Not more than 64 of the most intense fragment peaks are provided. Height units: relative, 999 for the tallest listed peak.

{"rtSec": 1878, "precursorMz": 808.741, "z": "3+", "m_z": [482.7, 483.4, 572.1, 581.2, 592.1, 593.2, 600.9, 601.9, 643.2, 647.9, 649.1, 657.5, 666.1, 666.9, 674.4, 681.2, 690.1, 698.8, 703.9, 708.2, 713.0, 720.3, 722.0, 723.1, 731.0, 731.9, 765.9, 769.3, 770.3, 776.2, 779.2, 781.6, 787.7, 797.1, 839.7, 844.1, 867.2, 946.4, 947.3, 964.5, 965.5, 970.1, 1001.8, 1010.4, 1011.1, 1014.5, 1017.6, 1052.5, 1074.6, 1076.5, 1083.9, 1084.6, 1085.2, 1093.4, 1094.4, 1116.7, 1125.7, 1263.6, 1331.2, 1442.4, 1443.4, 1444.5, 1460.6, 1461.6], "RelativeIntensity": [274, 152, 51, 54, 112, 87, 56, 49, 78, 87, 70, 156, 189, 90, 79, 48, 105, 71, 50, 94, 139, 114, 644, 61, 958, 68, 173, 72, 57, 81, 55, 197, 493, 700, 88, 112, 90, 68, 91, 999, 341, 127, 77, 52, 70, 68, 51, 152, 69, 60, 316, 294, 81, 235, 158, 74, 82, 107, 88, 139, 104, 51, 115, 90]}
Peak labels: 720.3 = y6+, 964.5 = y8+ +PF, 482.7 = y8++, 1093.4 = y9+ +E, 1263.6 = y11+ +GI, 839.7 = y14++ +REE, 1010.4 = y17++ +QTL, 1083.9 = y18++ +M[Oxidation], 765.9 = y19+++ +K, 581.2 = b9++, 666.1 = b11++ +GI, 1460.6 = b12+ +E, 731.0 = b12++, 779.2 = b13++ +P, 1125.7 = b19++, 1014.5 = b8-H2O+, 722.0 = b12-H2O++, 844.1 = b14-H2O++, 1116.7 = b19-H2O++, 965.5 = y8+ isotope, 1094.4 = y9+ isotope, 1461.6 = b12+ isotope
Candidate sequences:
1. EKM[Oxidation]QTLREEGIEPFQNGFVR - 99%
Modifications: oxidation on M3 | Formula: C105H166N30O34S | Bond coverage: 10 of 19 | Protein: Lysine--tRNA ligase (lysS, A0A2T5IPC8) | Taxon: Trichococcus patagoniensis | Measured neutral mass: 2423.201 Da | Order not fixed by the main ion series: Q4-L6, R7-E9, G10-I11, Q15-V19

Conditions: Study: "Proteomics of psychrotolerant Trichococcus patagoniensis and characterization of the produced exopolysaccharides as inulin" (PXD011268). Sampled organism(s): Trichococcus patagoniensis. Experimental condition: strain: DSM 18806T; material: cells; treatment: growth at 0 °C; extract: French press lysate, in-gel tryptic digest; fraction: gel slice b. Digestion protease: trypsin. Fragmentation by CID; spectra measured on LTQ Orbitrap. Low-resolution MS/MS; allow 0.5 m/z on fragment masses.